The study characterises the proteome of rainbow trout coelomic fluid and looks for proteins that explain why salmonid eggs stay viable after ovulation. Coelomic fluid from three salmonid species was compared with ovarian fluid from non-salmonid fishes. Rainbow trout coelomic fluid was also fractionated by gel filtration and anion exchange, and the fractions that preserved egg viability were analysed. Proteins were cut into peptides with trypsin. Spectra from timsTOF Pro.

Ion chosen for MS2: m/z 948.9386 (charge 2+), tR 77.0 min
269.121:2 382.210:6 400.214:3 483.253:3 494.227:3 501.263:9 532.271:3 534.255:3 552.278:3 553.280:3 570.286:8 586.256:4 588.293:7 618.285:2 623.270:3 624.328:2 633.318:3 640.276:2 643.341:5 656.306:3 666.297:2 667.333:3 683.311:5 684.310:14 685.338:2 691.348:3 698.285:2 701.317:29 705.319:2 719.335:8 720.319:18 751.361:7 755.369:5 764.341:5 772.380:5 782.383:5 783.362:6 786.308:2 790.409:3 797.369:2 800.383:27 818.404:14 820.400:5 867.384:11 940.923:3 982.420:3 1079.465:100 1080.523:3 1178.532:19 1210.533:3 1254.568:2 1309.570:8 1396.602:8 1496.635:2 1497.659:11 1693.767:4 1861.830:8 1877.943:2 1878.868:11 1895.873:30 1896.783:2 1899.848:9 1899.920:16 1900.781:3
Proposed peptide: ANTLTSMVPDFPESMEK
Conf.: 99%
Could also be: n/a
Formula: C81H129N19O29S2
Calculated monoisotopic mass: 1895.8645 Da
Intensity explained: 60%
Bond coverage: 10 of 16
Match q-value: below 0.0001
Protein match: Insulin like growth factor binding protein acid labile subunit (igfals, A0A8C9WZS8)
Measured neutral mass: 1895.863 Da
Residues the ladder does not order: A1-L4, S14-K17
Fragment ions:
- 1079.465: y9
- 701.317: b7-H2O
- 800.383: b8-H2O
- 1178.532: y10
- 720.319: y6
- 818.404: b8
- 867.384: y7
- 1497.659: y13
- 501.263: b5
- 570.286: b6-H2O
- 1396.602: y12
- 1309.570: y11
- 719.335: b7
- 588.293: b6
- 382.210: b4-H2O
- 1693.767: y15-H2O
- 790.409: a8
- 982.420: y8
- 483.253: b5-H2O
- 494.227: y4
- 623.270: y5
- 400.214: b4
- 269.121: b3-H2O